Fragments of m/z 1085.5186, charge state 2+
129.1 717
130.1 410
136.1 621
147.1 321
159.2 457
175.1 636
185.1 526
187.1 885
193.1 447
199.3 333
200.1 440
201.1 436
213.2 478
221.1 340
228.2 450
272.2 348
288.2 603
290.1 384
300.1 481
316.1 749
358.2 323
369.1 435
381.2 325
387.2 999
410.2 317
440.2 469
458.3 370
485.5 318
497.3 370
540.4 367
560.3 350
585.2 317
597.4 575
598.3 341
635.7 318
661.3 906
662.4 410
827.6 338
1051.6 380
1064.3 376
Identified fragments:
- y1+ +K, 147.1
- y5+, 560.3
- y6+ +T, 661.3
- y10+, 1051.6
- b2+ +SV, 187.1
- b3+ +E, 316.1
- b4+ +A, 387.2
- y1-H2O+, 129.1
- b4-H2O+, 369.1
- a2+, 159.2
- a3+, 288.2
- y6+ isotope, 662.4
Possible identities:
1) SVEAVQAATFDGFDATANLDK | fairly confident, 90%
Formula: C94H144N24O35
Intensity explained: 39%
Bonds covered: 7 of 20

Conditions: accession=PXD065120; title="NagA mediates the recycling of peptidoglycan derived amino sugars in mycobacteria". The sample was prepared from Mycolicibacterium smegmatis. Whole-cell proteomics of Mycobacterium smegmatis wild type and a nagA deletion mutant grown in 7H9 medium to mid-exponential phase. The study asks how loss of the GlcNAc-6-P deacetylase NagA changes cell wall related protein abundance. The sample: material: whole cells; medium: Middlebrook 7H9; time: mid-exponential phase (OD600 0.8); genotype: nagA deletion mutant. Peptides were generated by digestion with trypsin. The data come from Orbitrap Fusion. Fragment m/z values are accurate only to about 0.5.